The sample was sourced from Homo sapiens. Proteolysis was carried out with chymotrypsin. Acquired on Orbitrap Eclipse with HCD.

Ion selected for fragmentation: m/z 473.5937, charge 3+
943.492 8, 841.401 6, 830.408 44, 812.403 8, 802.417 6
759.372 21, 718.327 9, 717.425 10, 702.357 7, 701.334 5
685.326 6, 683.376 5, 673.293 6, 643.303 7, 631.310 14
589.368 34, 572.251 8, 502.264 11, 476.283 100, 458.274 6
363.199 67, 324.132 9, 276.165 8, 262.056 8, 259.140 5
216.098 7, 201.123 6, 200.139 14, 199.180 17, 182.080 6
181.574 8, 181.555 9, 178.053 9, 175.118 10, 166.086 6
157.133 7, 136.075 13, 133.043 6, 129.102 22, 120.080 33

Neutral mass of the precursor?
M = (m/z − 1.00728) × 3 = 1417.759 Da.

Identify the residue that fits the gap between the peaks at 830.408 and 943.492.
They sit 113.084 apart, and that matches leucine or isoleucine (L/I) (residue mass 113.084).

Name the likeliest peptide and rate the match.
1. KMIEEAGAIISTR: 99%

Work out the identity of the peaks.
y1 +R 175.12, y2 +T 276.17, y3 +S 363.20, y4 +I 476.28, y5 +I 589.37, y7 +GA 717.43, b4 502.26, b5 +E 631.31, b6 +A 702.36, b7 +G 759.37, b8 +A 830.41, b9 +I 943.49, y2-NH3 259.14, y4-H2O 458.27, b6-NH3 685.33, b8-H2O 812.40, a8 802.42, internal-IS 201.12

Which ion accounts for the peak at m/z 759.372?
The signal at m/z 759.372 is annotated b7: the first 7 residues (KMIEEAG), charge 1+.

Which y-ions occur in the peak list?
y1, y2, y3, y4, y5 and y7.